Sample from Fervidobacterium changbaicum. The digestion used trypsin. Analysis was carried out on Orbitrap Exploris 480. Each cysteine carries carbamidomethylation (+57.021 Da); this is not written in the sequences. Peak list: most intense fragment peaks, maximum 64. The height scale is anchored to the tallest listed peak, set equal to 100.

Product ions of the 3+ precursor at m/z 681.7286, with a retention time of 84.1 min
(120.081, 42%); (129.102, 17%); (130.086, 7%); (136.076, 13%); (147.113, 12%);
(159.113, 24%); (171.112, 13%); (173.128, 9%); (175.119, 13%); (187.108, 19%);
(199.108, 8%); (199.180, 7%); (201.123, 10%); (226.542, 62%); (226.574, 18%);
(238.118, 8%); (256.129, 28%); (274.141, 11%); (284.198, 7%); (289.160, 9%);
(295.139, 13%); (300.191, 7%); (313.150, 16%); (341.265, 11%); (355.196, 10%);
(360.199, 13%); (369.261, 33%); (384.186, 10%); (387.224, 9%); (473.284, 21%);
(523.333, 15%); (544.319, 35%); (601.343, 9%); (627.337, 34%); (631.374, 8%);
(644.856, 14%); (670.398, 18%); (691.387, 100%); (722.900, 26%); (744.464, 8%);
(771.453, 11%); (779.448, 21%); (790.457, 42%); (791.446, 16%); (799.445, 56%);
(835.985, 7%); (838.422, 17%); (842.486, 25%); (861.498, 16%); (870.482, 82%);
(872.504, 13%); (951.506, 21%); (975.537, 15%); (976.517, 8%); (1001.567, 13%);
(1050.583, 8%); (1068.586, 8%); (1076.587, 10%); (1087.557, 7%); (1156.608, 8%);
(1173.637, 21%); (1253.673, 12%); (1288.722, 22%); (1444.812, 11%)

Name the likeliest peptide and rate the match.
VSSVILGVSSLEQLKENIK (confidence 99%)

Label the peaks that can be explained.
ion	m/z
y1	147.113
y5	631.374
y6	744.464
y7	872.504
y8	1001.567
y10^2	601.343
y11	1288.722
y11^2	644.856
y13	1444.812
y13^2	722.900
y14^2	779.448
y15^2	835.985
b2	187.108
b3	274.141
b9	842.486
y1-H2O	129.102
y1-NH3	130.086
b3-H2O	256.129
b4-H2O	355.196
a2	159.113
int ILG	284.198
int SVI	300.191
int SSVI	387.224